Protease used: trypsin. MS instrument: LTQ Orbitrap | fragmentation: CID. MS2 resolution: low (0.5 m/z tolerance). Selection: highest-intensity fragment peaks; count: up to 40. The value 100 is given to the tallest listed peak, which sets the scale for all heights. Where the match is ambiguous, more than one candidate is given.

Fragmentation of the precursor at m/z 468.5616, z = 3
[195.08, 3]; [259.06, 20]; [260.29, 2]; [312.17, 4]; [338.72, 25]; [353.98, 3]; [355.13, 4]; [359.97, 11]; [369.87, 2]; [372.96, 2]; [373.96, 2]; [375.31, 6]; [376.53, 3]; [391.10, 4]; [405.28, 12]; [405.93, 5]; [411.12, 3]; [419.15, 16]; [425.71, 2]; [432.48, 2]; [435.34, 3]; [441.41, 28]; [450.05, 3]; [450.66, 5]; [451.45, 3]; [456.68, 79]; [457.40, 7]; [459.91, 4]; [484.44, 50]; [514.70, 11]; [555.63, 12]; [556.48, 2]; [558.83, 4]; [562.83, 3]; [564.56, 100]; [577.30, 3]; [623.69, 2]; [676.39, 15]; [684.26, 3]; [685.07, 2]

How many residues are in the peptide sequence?
The peptide has 12 residues.

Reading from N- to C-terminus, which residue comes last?
Residue: lysine (K).

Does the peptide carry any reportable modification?
Affirmative: oxidation on M2 and carbamidomethylation on C3.

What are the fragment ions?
{"y6++": 369.87, "y7++": 405.28, "y9++": 484.44, "y10++": 564.56, "b2-H2O": 259.06, "b3-H2O": 419.15, "y10-H2O++ or y10-NH3++": 555.63}

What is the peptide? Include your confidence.
EM(ox)C(cam)GTADLLHLK - 0.99

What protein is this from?
aspartyl aminopeptidase (Tb03.3K10.500, Q57V45), residues 423 to 434.